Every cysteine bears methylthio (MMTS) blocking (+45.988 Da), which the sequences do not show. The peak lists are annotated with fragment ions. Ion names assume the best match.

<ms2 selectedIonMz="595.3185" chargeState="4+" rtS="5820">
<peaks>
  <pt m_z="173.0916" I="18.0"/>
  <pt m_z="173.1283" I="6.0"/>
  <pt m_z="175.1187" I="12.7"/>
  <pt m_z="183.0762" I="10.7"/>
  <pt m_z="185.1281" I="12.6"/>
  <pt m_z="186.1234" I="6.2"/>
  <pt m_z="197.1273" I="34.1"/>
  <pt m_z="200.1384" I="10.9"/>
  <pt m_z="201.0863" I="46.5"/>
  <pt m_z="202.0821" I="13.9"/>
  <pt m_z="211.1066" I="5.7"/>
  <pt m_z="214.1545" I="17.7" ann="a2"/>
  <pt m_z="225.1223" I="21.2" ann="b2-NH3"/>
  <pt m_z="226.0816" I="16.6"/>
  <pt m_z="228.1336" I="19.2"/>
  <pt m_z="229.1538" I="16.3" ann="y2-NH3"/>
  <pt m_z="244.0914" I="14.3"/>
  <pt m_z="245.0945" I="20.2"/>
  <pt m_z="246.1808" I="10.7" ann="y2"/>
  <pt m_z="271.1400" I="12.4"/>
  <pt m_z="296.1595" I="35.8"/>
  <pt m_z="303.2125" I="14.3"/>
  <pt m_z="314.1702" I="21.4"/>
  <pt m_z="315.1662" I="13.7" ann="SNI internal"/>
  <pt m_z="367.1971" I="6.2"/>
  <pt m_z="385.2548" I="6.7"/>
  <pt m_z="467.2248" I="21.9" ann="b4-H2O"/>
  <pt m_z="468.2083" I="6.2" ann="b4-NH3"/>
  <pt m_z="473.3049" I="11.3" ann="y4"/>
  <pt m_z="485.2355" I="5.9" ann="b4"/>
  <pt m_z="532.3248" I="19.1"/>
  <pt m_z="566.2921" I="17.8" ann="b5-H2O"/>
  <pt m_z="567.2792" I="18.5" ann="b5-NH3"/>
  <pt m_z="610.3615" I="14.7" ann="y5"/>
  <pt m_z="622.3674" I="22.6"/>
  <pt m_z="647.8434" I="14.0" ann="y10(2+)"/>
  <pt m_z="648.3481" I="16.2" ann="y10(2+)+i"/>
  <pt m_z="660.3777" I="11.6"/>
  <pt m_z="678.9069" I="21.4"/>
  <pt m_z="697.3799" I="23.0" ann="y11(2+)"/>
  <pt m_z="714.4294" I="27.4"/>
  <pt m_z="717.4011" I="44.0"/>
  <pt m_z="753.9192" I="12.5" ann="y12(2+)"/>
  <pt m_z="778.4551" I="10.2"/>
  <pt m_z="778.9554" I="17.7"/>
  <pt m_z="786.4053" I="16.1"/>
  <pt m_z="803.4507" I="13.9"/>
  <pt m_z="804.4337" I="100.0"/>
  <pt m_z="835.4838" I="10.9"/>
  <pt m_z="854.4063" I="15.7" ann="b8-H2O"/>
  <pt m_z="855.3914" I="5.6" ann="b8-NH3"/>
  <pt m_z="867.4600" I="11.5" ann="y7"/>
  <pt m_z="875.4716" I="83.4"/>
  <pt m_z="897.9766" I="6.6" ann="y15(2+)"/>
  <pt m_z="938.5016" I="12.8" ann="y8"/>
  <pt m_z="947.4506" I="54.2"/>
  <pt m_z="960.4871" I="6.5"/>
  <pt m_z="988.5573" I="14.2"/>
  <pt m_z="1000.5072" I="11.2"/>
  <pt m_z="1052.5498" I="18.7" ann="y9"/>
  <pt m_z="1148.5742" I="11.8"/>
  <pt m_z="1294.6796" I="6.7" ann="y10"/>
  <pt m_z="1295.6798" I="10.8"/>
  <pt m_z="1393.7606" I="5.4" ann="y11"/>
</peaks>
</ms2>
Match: QLENVSSNIVK[+114.0429]NAEQHNLVK
Match probability: 0.90
Could also be: none
Formula: C100H168N32O35
Share of listed intensity explained: 28%
Backbone bonds with an ion: 11 of 19
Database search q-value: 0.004
Source protein: Small ribosomal subunit protein uS10 (RPS20, P38701)
Position in protein: 33-52
Species: Saccharomyces cerevisiae
Measured neutral mass: 2377.245 Da
Order not fixed by the main ion series: Q1-N4, S6-N8, E14-Q15, N17-L18, V19-K20

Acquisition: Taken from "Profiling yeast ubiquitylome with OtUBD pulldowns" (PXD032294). Sampled organism(s): Saccharomyces cerevisiae. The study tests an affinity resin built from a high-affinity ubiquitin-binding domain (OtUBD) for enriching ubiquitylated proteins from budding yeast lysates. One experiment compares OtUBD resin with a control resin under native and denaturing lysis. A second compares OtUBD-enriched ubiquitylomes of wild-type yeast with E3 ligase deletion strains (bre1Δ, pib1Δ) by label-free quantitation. The sample: material: whole cell lysate, affinity pulldown eluate; medium: YPD; time: mid-exponential phase. Protease: trypsin. Measurements were performed with Q Exactive as the instrument.